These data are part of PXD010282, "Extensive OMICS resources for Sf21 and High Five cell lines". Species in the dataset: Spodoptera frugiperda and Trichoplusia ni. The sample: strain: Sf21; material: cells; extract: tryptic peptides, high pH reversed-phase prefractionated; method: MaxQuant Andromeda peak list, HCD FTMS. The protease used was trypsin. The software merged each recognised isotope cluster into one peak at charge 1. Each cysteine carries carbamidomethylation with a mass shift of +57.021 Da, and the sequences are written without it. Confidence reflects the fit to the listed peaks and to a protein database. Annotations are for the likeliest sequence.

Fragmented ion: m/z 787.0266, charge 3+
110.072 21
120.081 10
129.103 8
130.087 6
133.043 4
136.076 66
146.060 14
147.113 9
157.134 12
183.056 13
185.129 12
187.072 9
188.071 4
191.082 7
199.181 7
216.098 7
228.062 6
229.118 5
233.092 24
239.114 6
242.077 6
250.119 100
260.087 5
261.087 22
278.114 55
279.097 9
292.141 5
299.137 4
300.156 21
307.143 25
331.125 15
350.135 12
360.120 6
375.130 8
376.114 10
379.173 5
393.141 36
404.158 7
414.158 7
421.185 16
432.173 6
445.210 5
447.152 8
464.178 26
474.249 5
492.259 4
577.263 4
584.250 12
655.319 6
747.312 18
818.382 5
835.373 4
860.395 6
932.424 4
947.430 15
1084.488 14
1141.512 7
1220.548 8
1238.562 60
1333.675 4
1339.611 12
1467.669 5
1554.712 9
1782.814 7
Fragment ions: y1 +K = 147.113, y2 +C = 307.143, y3 +N = 421.185, y4 +Y = 584.250, y5 +Y = 747.312, y6 +I = 860.395, y7 +S = 947.430, y8 +H = 1084.488, y9 +G = 1141.512, y10 +P = 1238.562, y11 +T = 1339.611, y13 +GA = 1467.669, y14 +S = 1554.712, y15^2+ +D = 835.373, y16 +I = 1782.814, b2 +NY = 278.114, b3 +D = 393.141, b4 +A = 464.178, b5 +I = 577.263, y1-H2O = 129.103, y1-NH3 = 130.087, y3-NH3 = 404.158, y10-H2O = 1220.548, b2-NH3 = 261.087, b3-H2O = 375.130, b3-NH3 = 376.114, b4-NH3 = 447.152, a2 = 250.119, int. AI-CO = 157.134, int. AI = 185.129, int. DA = 187.072, int. SGA = 216.098, int. ID = 229.118, int. DSG-H2O = 242.077, int. DSG = 260.087, int. YD = 279.097, int. PGH = 292.141, int. DAI = 300.156, int. DSGA = 331.125, int. YDA = 350.135, int. PGHS = 379.173, int. PGHSI = 492.259, int. PGHSIY = 655.319, imm. H = 110.072, imm. C(cam) = 133.043, imm. Y = 136.076
Proposed peptides:
1) NYDAIIDSGATPGHSIYYNCK (confident)
Mods: only the fixed ones | Elemental formula: C103H151N27O35S | Monoisotopic mass: 2358.0587 Da | Mass error: -0.3 ppm | Bond coverage: 18 of 20 | From protein: Glycine N-methyltransferase (LOC118263254, A0A2H1X293) | Taxon: Spodoptera frugiperda | Order not fixed by the main ion series: N1-Y2, G9-A10